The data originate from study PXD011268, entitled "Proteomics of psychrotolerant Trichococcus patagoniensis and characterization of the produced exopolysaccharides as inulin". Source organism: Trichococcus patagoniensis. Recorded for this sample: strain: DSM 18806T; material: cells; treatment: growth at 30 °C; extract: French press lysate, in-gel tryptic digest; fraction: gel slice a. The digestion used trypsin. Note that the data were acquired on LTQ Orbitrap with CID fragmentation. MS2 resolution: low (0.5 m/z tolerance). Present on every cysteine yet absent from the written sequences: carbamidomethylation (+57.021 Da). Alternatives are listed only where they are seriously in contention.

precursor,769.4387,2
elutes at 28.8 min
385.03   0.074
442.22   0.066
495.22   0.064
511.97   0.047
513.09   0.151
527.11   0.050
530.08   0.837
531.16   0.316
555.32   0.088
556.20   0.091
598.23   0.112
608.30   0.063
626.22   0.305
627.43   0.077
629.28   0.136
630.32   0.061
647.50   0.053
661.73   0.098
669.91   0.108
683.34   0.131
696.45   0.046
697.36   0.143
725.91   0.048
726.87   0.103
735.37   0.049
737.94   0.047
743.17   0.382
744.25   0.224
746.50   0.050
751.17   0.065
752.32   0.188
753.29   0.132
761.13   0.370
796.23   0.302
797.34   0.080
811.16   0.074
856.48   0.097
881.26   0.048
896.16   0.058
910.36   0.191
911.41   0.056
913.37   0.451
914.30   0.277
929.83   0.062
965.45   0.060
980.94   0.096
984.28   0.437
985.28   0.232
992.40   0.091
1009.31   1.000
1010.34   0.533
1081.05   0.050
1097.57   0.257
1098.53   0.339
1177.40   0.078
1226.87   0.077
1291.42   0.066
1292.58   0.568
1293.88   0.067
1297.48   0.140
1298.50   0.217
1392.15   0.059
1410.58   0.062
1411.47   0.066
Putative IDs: {"AKQIIEELTHEVK": 0.98}
Mods: none
Intensity explained: 16%
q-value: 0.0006
Protein: Polyribonucleotide nucleotidyltransferase (pnp, A0A2T5IRH4)
Protein's organism: Trichococcus patagoniensis
Assignments:
y4-NH3	495.22
y11^2+	669.91
b6	683.34
y8	984.28
y8 13C	985.28
y9	1097.57
b11	1292.58